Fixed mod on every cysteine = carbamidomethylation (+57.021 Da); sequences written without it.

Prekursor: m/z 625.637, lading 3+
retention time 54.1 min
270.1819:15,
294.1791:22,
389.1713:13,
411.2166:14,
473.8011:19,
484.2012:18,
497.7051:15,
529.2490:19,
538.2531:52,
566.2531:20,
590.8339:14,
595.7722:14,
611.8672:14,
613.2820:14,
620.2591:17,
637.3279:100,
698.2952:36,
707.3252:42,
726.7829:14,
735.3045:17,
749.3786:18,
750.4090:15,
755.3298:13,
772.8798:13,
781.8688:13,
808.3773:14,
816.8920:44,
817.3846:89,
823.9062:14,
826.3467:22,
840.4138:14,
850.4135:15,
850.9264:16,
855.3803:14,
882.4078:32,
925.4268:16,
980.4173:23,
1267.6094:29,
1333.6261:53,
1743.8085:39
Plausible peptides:
  LEADLHNM[Oxidation]QGLVEDFK	90%
Explained intensity: 36%
Bonds covered: 6 of 15
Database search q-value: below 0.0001
Measured neutral mass: 1873.889 Da
Order not shown by the fragments: L1-E2, A3-L5, H6-G10, E13-D14, F15-K16
Annotated peaks:
270.18 → GLV internal
294.18 → y2
538.25 → y4
637.33 → y5
750.41 → y6
808.38 → y14-NH3(2+)
816.89 → y14(2+)
1333.63 → y11
1743.81 → y15-H2O

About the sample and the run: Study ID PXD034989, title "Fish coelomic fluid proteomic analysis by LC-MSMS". Protein digestion was performed with trypsin. The spectra were recorded on timsTOF Pro.